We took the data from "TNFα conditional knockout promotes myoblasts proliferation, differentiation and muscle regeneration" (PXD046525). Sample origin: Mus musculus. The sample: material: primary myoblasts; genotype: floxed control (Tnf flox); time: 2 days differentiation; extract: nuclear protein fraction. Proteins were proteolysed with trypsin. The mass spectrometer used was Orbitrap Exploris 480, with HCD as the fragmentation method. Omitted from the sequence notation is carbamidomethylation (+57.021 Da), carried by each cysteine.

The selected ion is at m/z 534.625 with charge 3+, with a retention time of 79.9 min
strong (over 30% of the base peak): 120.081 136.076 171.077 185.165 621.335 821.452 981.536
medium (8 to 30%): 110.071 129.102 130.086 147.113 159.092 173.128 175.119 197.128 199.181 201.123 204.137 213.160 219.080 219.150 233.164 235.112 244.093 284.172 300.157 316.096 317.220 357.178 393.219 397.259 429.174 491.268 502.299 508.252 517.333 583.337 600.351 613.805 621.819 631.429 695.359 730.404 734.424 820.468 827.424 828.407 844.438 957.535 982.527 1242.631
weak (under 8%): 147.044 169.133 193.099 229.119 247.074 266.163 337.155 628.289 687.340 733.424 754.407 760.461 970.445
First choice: VLFGNNLNFWLHK (prob. 0.99)
Calculated monoisotopic mass: 1600.8514 Da
Share of listed intensity explained: 39%
Precursor neutral mass: 1600.853 Da
Fragment matches: imm. H (110.071); imm. F (120.081); y1-H2O (129.102); y1-NH3 (130.086); y1 (147.113); imm. W (159.092); a2 (185.165); b2 (213.160); y2-H2O (266.163); y2 (284.172); y3 (397.259); y4 (583.337); y10++ (621.819); y11++ (695.359); y5 (730.404); y6-NH3 (827.424); y6 (844.438); y7 (957.535); y10 (1242.631)